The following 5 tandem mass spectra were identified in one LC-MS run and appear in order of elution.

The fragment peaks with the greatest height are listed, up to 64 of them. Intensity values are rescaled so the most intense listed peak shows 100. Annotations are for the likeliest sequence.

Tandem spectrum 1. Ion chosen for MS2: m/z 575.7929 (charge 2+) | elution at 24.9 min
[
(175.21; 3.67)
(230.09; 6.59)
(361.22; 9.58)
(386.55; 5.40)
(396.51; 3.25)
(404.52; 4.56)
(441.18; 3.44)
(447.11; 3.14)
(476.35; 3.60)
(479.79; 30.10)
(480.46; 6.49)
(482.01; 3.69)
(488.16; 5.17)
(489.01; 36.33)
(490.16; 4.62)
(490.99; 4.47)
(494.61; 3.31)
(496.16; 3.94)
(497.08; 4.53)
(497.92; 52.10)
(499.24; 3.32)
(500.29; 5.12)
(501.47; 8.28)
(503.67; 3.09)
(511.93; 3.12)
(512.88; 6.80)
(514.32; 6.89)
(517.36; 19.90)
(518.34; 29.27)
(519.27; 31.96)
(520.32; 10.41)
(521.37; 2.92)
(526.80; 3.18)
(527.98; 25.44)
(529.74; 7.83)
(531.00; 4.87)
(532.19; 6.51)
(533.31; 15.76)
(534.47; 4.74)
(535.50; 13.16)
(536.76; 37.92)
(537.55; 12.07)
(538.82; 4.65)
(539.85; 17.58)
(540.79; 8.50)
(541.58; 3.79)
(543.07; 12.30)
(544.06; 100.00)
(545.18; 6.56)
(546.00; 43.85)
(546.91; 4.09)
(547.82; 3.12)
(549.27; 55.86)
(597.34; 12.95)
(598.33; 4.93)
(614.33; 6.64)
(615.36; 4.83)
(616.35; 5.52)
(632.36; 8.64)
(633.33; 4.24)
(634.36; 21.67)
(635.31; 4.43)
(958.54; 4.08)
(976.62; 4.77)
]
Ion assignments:
175.21	y1
361.22	y2
517.36	y3
632.36	y4
519.27	b3
634.36	b4
976.62	b6
489.01	b6(2+)
499.24	y3-H2O
500.29	y3-NH3
614.33	y4-H2O
616.35	b4-H2O
958.54	b6-H2O
520.32	b3 isotope
633.33	y4 isotope
635.31	b4 isotope
Possible peptides:
#1 [TMT6plex]-SSDDRWR, 99%
Matched intensity: 22%

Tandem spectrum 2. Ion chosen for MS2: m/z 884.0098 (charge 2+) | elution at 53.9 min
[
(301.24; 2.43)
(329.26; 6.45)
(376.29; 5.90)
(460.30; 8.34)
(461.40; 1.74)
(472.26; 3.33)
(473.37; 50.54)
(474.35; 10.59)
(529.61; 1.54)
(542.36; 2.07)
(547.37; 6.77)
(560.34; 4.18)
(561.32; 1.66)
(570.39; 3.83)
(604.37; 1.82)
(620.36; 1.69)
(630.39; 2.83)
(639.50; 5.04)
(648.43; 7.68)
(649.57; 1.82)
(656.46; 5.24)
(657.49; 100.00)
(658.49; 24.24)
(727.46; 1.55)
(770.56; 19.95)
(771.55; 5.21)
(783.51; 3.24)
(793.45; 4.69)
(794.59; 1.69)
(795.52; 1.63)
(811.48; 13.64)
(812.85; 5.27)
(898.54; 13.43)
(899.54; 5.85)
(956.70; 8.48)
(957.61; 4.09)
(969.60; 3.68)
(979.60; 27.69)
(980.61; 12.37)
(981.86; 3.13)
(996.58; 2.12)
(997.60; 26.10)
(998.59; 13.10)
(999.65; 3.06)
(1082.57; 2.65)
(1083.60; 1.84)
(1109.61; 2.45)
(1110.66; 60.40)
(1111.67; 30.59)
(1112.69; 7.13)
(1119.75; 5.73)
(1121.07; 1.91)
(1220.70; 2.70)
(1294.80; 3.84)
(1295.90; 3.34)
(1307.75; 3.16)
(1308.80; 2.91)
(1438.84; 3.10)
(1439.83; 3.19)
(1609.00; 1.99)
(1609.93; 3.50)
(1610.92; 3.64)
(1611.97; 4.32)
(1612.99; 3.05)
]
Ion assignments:
376.29	y1
473.37	y2
657.49	y4
770.56	y5
956.70	y7
1119.75	y8
1220.70	y9
1307.75	y10
1438.84	y11
329.26	b1
460.30	b2
547.37	b3
648.43	b4
811.48	b5
898.54	b6
997.60	b7
1110.66	b8
1294.80	b10
542.36	y3-H2O
639.50	y4-H2O
630.39	b4-H2O
793.45	b5-H2O
979.60	b7-H2O
301.24	a1
783.51	a5
969.60	a7
461.40	b2 isotope
474.35	y2 isotope
649.57	b4 isotope
658.49	y4 isotope
771.55	y5 isotope
794.59	b5-H2O isotope
899.54	b6 isotope
957.61	y7 isotope
980.61	b7-H2O isotope
998.59	b7 isotope
1111.67	b8 isotope
1295.90	b10 isotope
1308.80	y10 isotope
1439.83	y11 isotope
Possible peptides:
#1 [TMT6plex]-VMSTYSVIPSPK[TMT6plex], 99%
Matched intensity: 88%

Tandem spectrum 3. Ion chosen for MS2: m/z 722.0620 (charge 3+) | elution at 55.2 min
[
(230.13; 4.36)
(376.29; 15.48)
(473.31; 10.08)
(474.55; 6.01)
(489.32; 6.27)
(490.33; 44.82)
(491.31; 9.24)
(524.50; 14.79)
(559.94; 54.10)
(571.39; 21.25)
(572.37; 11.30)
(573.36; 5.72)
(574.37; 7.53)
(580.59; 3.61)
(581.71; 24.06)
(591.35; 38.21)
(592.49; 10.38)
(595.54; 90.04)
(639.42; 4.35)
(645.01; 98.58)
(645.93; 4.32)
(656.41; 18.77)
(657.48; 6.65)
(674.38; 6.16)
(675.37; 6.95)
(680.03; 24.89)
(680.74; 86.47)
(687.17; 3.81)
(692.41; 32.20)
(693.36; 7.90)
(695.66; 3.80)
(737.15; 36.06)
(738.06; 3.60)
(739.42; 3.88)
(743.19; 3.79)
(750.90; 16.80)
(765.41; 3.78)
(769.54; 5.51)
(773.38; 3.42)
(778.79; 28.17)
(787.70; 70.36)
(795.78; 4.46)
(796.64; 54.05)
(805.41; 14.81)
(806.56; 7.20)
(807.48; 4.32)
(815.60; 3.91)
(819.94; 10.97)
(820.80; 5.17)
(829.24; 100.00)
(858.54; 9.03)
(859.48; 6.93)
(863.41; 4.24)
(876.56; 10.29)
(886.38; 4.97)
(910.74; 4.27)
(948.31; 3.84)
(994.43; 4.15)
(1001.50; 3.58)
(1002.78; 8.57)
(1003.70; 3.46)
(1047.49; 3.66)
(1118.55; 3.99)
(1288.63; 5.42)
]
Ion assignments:
376.29	y1
490.33	y2
591.35	y3
692.41	y4
805.41	y5
876.56	y6
796.64	y13(2+)
948.31	b6
1047.49	b7
1118.55	b8
595.54	b9(2+)
1288.63	b10
645.01	b10(2+)
680.74	b11(2+)
737.15	b12(2+)
787.70	b13(2+)
473.31	y2-NH3
574.37	y3-NH3
675.37	y4-NH3
858.54	y6-H2O
829.24	b14-H2O(2+)
491.31	y2 isotope
592.49	y3 isotope
693.36	y4 isotope
806.56	y5 isotope
Possible peptides:
#1 [TMT6plex]-TQNEDMVAAVALTTNK[TMT6plex], 99%
Matched intensity: 68%

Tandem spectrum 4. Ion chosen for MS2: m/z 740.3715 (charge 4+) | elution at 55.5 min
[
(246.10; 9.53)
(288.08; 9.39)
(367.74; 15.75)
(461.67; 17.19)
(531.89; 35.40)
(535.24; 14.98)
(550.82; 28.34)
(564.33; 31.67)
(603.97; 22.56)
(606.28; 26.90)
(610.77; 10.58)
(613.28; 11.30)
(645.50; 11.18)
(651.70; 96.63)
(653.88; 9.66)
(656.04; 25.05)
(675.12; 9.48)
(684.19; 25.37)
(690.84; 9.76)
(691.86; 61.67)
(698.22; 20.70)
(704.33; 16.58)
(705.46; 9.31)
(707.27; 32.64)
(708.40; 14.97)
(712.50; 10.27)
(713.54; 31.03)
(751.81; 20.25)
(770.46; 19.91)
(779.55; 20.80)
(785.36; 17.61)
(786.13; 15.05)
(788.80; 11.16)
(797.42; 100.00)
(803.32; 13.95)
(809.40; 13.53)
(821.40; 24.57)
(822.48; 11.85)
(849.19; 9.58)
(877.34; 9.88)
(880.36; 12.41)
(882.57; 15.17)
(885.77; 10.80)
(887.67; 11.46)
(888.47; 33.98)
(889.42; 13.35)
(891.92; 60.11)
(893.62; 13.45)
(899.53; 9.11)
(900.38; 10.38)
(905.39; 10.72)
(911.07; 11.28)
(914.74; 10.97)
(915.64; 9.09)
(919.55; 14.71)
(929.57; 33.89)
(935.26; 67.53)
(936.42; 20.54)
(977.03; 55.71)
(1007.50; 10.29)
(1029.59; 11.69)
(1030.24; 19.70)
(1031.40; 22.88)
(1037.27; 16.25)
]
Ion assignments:
246.10	y2
535.24	y5
606.28	y6
707.27	y7
821.40	y8
1007.50	y9
684.19	y12(2+)
550.82	b8(2+)
656.04	b10(2+)
797.42	b13(2+)
531.89	b13(3+)
564.33	b14(3+)
651.70	b16(3+)
713.54	b17(3+)
708.40	y7 isotope
822.48	y8 isotope
Possible peptides:
#1 [TMT6plex]-RADGSLRDPLPANPFDWNTASSDAR, 99%
Matched intensity: 37%; Organism: Pelagomonas calceolata

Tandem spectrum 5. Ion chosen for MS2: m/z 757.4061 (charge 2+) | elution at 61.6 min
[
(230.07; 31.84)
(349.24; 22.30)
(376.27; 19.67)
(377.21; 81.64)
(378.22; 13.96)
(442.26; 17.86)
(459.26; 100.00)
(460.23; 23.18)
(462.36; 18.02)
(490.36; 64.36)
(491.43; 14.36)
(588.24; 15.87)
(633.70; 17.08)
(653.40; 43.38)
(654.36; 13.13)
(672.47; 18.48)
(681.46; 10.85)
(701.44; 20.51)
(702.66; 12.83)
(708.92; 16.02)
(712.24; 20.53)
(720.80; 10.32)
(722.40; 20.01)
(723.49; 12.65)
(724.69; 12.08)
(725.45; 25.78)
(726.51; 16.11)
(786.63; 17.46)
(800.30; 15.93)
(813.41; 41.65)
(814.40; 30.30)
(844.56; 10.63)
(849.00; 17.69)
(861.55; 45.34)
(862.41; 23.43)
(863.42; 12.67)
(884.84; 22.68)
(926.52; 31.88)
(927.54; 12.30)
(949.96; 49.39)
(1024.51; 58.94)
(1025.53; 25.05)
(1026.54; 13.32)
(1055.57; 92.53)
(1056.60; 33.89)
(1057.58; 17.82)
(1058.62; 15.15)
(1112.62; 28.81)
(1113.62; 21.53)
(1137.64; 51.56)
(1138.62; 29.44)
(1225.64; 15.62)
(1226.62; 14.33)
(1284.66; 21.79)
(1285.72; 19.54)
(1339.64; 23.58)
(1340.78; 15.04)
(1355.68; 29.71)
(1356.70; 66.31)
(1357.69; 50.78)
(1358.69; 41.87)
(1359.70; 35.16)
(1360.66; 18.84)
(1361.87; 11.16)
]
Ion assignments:
459.26	y4
588.24	y5
701.44	y6
861.55	y7
1024.51	y8
1137.64	y9
377.21	b1
490.36	b2
653.40	b3
813.41	b4
926.52	b5
1055.57	b6
1112.62	b7
1225.64	b8
1339.64	b9
442.26	y4-NH3
349.24	a1
462.36	a2
378.22	b1 isotope
460.23	y4 isotope
491.43	b2 isotope
654.36	b3 isotope
862.41	y7 isotope
927.54	b5 isotope
1025.53	y8 isotope
1056.60	b6 isotope
1113.62	b7 isotope
1138.62	y9 isotope
1226.62	b8 isotope
1340.78	b9 isotope
Possible peptides:
#1 [TMT6plex]-FLYC[Carbamidomethyl]IEGINR, 99%
Matched intensity: 57%

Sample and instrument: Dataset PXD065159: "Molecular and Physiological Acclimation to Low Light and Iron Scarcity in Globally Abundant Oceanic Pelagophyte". The biological source of the sample is Pelagomonas calceolata. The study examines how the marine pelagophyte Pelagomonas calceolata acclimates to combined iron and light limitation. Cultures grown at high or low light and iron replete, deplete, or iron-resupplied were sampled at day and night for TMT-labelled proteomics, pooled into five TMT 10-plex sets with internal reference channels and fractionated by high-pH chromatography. Cell pellets lysed, proteins reduced, alkylated, trypsin digested, C18 desalted, TMT10plex labelled with pooled reference channels, five sets fractionated by high-pH C18 and analysed on an LTQ Orbitrap Velos. Sample conditions: strain: CCMP1756; material: cells; medium: Aquil synthetic seawater; mixed conditions: iron replete, deplete and resupply at high and low light, day and night, plus pooled reference; fraction: 9. Proteins were digested with trypsin. Instrument and fragmentation method: LTQ Orbitrap Velos, CID. MS2 resolution: low (0.5 m/z tolerance).